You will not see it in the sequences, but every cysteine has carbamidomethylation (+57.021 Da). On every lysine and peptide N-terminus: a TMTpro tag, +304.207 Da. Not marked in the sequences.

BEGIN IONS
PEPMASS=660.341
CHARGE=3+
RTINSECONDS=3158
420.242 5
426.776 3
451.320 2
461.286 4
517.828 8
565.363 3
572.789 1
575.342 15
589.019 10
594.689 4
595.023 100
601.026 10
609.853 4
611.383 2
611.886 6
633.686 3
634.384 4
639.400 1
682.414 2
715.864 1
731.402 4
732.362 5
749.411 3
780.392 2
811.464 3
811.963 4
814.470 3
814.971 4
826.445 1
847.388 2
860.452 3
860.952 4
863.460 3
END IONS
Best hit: DKS[+79.9663]IDS[+79.9663]NK 0.99
Modified residues: phosphorylation on S3 and phosphorylation on S6
Molecular formula: C60[13C]21H140N14[15N]6O31P2
Calculated mass: 1977.9995 Da
Bonds covered: 6 of 7
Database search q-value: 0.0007
Residues whose order the peaks leave open: S3-I4
Fragment matches:
* 420.24 = b(1)
* 426.78 = b(2) 2+
* 451.32 = y(1)
* 461.29 = b(3)-H3PO4 2+
* 517.83 = b(4)-H3PO4 2+
* 565.36 = y(2)
* 575.34 = b(5)-H3PO4 2+
* 634.38 = y(3)-H3PO4
* 715.86 = b(7)-H3PO4 2+
* 731.40 = y(7)-H3PO4 2+
* 732.36 = y(3)
* 749.41 = y(4)-H3PO4
* 780.39 = y(7) 2+
* 847.39 = y(4)

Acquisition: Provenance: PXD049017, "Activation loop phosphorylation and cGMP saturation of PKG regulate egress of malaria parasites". Organism of origin: Plasmodium falciparum 3D7. Recorded for this sample: strain: 3D7; material: schizonts; treatment: compound 2 for 2 h then washout for 15 min; extract: phosphopeptides (SMOAC TiO2 and Fe-NTA), high pH reversed-phase fraction; tmt mix: PKG-GFP control, pkg T695A and pkg T695E lines (rapamycin treated), 3 biological x 2 technical replicates; fraction: 4. Peptides were generated by digestion with trypsin. MS instrument: Orbitrap Eclipse | fragmentation: CID.